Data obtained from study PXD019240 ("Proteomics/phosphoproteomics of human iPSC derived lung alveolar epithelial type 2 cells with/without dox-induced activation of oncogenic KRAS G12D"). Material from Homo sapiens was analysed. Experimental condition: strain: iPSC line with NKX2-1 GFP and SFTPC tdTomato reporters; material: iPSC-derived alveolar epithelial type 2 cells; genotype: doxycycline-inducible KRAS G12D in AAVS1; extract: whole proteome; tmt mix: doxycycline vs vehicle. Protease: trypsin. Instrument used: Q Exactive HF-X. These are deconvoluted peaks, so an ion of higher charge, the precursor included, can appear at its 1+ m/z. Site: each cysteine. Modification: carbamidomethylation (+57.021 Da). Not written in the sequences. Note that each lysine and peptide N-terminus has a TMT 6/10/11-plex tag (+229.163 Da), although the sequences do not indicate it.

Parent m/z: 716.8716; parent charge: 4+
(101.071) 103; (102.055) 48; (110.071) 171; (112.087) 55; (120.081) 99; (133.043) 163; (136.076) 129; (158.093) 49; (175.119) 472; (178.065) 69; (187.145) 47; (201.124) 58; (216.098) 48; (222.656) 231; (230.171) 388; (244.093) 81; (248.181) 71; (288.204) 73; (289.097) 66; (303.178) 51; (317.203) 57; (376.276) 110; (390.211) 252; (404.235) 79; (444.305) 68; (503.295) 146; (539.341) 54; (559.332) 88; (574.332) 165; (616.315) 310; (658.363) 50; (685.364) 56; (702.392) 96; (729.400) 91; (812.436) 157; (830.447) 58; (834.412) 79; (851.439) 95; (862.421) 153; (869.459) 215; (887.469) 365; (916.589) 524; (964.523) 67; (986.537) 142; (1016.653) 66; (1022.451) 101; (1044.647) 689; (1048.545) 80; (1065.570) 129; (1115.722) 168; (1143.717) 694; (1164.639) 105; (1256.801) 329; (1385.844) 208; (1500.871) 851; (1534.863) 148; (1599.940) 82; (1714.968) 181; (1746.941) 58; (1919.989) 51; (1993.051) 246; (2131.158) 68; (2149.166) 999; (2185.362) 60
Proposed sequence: KTLDQVLEDVDQCCQALSQR [99%]
Precursor mass error: -0.0 ppm | Intensity explained: 56% | Cleavages seen: 16 of 19 | Protein: Metaxin-2 (MTX2, O75431) | Taxon: Homo sapiens | Observed mass: 2863.457 Da | Residues whose order the peaks leave open: K1-D4
Annotated peaks:
101.071	imm. Q
102.055	imm. E
112.087	imm. R-17
133.043	imm. C(cam)
158.093	y1-17
175.119	y1
201.124	internal LS
216.098	internal SQ
230.171	tag ion
244.093	internal DQ
289.097	internal QC
303.178	y2
390.211	y3
503.295	y4
574.332	y5
685.364	y6-17
702.392	y6
862.421	y7
916.589	b4
1016.653	a5
1022.451	y8
1044.647	b5
1115.722	a6
1143.717	b6
1256.801	b7
1385.844	b8
1500.871	b9
1599.940	b10
1714.968	b11